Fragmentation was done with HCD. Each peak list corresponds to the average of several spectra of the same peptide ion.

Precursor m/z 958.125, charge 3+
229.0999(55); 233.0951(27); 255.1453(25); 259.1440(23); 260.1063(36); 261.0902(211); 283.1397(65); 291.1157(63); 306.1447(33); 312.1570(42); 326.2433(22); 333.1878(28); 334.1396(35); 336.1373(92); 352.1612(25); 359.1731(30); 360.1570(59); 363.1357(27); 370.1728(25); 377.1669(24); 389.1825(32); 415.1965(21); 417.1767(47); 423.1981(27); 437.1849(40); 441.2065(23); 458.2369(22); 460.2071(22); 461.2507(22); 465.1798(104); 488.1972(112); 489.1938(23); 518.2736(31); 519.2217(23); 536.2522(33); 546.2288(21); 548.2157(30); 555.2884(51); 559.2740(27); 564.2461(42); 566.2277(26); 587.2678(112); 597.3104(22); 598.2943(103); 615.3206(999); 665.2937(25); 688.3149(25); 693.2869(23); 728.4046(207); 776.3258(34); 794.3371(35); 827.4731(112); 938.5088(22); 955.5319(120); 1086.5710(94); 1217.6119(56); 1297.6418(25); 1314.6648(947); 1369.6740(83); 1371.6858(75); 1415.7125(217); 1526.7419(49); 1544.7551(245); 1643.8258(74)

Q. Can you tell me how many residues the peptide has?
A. It contains 26 residues.

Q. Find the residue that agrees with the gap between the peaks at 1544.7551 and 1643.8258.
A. The gap is 99.0707, which matches valine (V), residue mass 99.0684.

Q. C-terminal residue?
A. R (arginine).

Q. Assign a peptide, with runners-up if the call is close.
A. QFM(ox)VARGFM(ox)EVETPMMQVIPGGASAR
Chance of being right: 0.99

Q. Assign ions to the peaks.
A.
- 615.3206: y7
- 1314.6648: y13
- 1544.7551: y15
- 1415.7125: y14
- 728.4046: y8
- 955.5319: y10
- 488.1972: PMMQ internal
- 827.4731: y9
- 587.2678: PMMQV internal
- 598.2943: y7-NH3
- 1086.5710: y11
- 1643.8258: y16
- 283.1397: PGGA internal
- 1217.6119: y12
- 229.0999: PM internal
- 1526.7419: y15-H2O
- 260.1063: MQ internal
- 359.1731: b3-CH4SO
- 333.1878: y3
- 1297.6418: y13-NH3
- 370.1728: PGGAS internal
- 489.1938: PMMQ internal 13C
- 441.2065: PGGASA internal
- 458.2369: b4-CH4SO
- 938.5088: y10-NH3
- 461.2507: y5
- 597.3104: y7-H2O

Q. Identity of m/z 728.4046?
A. m/z 728.4046 corresponds to y8, i.e. the last 8 residues (IPGGASAR), charge 1+.

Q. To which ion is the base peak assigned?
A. m/z 615.3206 = y7; the last 7 residues (PGGASAR), charge 1+.

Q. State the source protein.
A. Lysine--tRNA ligase, heat inducible (lysU, P0A8N5), residues 196 to 221.

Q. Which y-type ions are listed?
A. y3, y5, y7, y8, y9, y10, y11, y12, y13, y14, y15 and y16.